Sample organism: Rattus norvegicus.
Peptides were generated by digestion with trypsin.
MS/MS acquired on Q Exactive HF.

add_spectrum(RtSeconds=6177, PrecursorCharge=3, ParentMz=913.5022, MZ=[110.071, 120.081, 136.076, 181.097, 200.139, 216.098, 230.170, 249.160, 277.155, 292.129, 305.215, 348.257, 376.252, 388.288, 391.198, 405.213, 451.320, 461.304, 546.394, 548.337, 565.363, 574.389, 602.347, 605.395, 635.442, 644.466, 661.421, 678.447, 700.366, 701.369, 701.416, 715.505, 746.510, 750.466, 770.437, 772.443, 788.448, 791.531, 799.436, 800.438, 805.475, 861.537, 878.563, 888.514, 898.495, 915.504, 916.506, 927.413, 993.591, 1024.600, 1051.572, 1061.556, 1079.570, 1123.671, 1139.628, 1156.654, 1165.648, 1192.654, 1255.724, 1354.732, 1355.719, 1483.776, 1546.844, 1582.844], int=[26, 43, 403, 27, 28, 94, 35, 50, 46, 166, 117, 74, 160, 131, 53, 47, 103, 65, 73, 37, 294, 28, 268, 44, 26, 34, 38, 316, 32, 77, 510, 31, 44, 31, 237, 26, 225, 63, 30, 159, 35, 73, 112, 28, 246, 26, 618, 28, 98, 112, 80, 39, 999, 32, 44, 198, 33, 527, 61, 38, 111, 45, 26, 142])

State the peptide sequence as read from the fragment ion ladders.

Neutral mass 2737.485 Da (precursor m/z 913.5022, 3+).

Reading the y ions from the C-terminus, with water plus a proton (19.018) as the start:
y2 565.363: +546.345 = maybe K(+304.21) + N; order not shown
y3 678.447: +113.084 = L/I
y4 791.531: +113.084 = L/I
y5 878.563: +87.032 = S
y6 993.591: +115.028 = D
y7 1156.654: +163.063 = Y
y8 1255.724: +99.070 = V
y10 1546.844: +291.120 = maybe Q + Y; order not shown
Delta (MH+ - last y): 1191.65 = residues not identified by this step

b ions in order from the N-terminus, measured from a proton (1.007):
b1 376.252: +375.245 = A with the terminal +304.21
b3 602.347: +226.095 = maybe E + P; order not shown
b4 701.416: +99.069 = V
b5 788.448: +87.032 = S
b6 916.506: +128.058 = Q
b7 1079.570: +163.064 = Y
b8 1192.654: +113.084 = L/I
b9 1355.719: +163.065 = Y
b10 1483.776: +128.057 = Q
b11 1582.844: +99.068 = V

What the steps support is [+304.2071]-A<226.095>VSQYLYQVYDSLL<546.345>; they leave the rest open. L stands for leucine or isoleucine, which have the same mass.

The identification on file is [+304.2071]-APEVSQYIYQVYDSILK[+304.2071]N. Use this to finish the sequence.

- PE: calculated 226.095, observed 226.095
- K[+304.2071]N: calculated 546.345, observed 546.345
Calculated mass 2737.482 Da; observed 2737.485 Da.

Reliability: 99%
Peak annotations: 565.36 = y_2+, 678.45 = y_3+, 791.53 = y_4+, 878.56 = y_5+, 993.59 = y_6+, 1156.65 = y_7+, 1255.72 = y_8+, 1546.84 = y_10+, 376.25 = b_1+, 602.35 = b_3+, 701.42 = b_4+, 788.45 = b_5+, 916.51 = b_6+, 1079.57 = b_7+, 1192.65 = b_8+, 1355.72 = b_9+, 1483.78 = b_10+, 1582.84 = b_11+, 548.34 = y_2-NH3+, 661.42 = y_3-NH3+, 861.54 = y_5-NH3+, 1139.63 = y_7-NH3+, 770.44 = b_5-H2O+, 898.50 = b_6-H2O+, 1061.56 = b_7-H2O+, 348.26 = a_1+, 888.51 = a_6+, 1051.57 = a_7+, 216.10 = int. SQ, 249.16 = int. YI-CO, 277.16 = int. YI, 292.13 = int. QY, 391.20 = int. YQV, 405.21 = int. QYI, 546.39 = int. LK[+304.2071], 746.51 = int. SILK[+304.2071], 136.08 = Y immonium, 305.22 = whole tag